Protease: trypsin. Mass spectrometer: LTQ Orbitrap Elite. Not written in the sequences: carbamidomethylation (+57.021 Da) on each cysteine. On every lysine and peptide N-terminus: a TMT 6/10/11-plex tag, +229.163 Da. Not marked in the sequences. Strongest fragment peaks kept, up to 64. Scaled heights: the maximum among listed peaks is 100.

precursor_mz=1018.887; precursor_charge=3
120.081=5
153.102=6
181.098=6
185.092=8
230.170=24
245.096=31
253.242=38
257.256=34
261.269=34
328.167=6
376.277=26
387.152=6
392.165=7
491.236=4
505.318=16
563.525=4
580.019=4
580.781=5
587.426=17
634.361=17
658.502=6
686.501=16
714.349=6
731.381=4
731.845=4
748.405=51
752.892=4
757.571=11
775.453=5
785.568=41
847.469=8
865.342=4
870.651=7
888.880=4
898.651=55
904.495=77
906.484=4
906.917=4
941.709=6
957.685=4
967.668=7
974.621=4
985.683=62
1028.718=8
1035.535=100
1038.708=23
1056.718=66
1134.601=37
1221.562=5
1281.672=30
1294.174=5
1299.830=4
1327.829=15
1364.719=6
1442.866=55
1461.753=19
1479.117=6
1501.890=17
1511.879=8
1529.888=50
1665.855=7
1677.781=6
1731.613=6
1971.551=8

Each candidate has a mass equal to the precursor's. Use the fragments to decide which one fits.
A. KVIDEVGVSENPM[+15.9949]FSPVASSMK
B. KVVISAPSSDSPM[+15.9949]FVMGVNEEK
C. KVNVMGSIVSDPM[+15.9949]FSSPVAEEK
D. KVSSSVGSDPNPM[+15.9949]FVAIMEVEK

Pick B, KVVISAPSSDSPM[+15.9949]FVMGVNEEK. Matched b and y ion counts: 3 for A, 18 for B, 5 for C and 4 for D.

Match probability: 0.99
Peak labels:
ion	m/z
immonium F	120.08
internal PS	185.09
whole tag	230.17
internal PM[+15.9949]	245.10
y1+	376.28
internal PSSD	387.15
internal PM[+15.9949]F	392.17
internal PM[+15.9949]FV	491.24
y2+	505.32
b1+	587.43
y3+	634.36
a2+	658.50
b2+	686.50
y4-NH3+	731.38
y4+	748.41
a3+	757.57
b3+	785.57
y5+	847.47
a4+	870.65
b4+	898.65
y6+	904.50
a5+	957.69
b5-H2O+	967.67
b5+	985.68
a6+	1028.72
y7+	1035.54
b6-H2O+	1038.71
b6+	1056.72
y8+	1134.60
y9+	1281.67
b9+	1327.83
b10+	1442.87
y11-CH4SO+	1461.75
b11-H2O+	1511.88
b11+	1529.89